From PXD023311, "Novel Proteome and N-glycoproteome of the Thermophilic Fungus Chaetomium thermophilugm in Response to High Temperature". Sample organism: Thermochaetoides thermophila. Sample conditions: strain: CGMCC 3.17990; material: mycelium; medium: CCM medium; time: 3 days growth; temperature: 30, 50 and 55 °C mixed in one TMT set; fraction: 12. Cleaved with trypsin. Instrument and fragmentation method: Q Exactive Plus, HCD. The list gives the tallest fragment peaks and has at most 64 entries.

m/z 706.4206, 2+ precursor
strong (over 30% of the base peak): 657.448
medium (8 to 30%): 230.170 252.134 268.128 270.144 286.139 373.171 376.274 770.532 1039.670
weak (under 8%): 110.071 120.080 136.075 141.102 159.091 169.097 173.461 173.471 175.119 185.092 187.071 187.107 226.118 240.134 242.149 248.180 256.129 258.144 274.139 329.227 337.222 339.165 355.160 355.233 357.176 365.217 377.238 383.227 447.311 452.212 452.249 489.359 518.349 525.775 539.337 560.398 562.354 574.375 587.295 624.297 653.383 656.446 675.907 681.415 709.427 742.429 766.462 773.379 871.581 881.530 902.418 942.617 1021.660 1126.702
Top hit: [Acetyl]-GSVSPATLPALK[TMT6plex] (very high, 99%)
Modified residues: acetylation on the N-terminus and a TMT 6/10/11-plex tag on K12; Formula: C61[13C]4H111N14[15N]O19; Precursor mass error: -1.3 ppm; Matched intensity: 77%; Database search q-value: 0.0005; Protein: Phosphatase-like protein (CTHT_0037080, G0S7P6); Location: 2-13; Organism: Chaetomium thermophilum
Explained peaks: 657.448 is y4, 1039.670 is y8, 373.171 is b4, 376.274 is y1, 252.134 is PAT-H2O internal, 286.139 is b3, 770.532 is y5, 270.144 is PAT internal, 230.170 is tag ion, 268.128 is b3-H2O, 489.359 is y2, 871.581 is y6, 355.160 is b4-H2O, 169.097 is PA internal, 258.144 is a3, 560.398 is y3, 1126.702 is y9, 942.617 is y7, 256.129 is SPA internal, 624.297 is b7-H2O, 187.107 is SV internal, 357.176 is SPAT internal, 274.139 is SVS internal, 383.227 is PATL internal, 452.212 is b5-H2O, 141.102 is PA-CO internal, 1021.660 is y8-H2O, 187.071 is b2, 185.092 is SP internal